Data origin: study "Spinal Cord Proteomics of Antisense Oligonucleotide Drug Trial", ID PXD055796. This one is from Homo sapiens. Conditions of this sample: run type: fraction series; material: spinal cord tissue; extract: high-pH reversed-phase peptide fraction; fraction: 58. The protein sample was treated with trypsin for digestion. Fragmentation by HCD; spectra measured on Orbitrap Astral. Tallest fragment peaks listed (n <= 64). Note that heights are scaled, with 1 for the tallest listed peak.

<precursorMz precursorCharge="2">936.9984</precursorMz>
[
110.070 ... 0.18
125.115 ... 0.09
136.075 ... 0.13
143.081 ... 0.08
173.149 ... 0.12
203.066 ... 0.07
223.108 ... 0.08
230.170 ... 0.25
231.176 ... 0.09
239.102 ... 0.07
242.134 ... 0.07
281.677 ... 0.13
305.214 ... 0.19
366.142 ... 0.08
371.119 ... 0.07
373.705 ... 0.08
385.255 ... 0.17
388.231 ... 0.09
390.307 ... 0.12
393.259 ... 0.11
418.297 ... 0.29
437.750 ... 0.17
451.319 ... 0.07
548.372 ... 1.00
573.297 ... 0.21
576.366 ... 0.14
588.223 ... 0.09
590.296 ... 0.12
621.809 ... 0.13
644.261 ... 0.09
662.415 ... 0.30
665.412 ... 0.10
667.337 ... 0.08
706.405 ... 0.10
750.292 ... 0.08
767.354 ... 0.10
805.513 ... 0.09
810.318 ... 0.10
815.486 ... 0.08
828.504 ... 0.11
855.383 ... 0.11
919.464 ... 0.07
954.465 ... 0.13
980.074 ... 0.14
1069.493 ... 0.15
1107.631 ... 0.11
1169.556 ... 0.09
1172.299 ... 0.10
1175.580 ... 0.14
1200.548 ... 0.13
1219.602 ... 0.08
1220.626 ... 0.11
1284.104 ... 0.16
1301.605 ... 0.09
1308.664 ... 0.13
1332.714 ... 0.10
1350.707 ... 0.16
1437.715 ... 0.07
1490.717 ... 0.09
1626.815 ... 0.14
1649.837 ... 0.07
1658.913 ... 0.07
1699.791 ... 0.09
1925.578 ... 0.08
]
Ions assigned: 451.319 = y1; 548.372 = y2; 805.513 = y5; 1350.707 = y10; 767.354 = b4; 667.337 = y10-NH3++; 305.214 = tag ion
Possible peptides:
1. (tmtpro)-SMEDSVDVSAPK(tmtpro) - 90%
Modifications: a TMTpro tag on the N-terminus and a TMTpro tag on K12
Calculated monoisotopic mass: 1871.9796 Da
Error: +1.4 ppm
Bonds covered: 5 of 11
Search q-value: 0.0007
Source protein: Protein AHNAK2 (AHNAK2, Q8IVF2)
Neutral mass: 1871.982 Da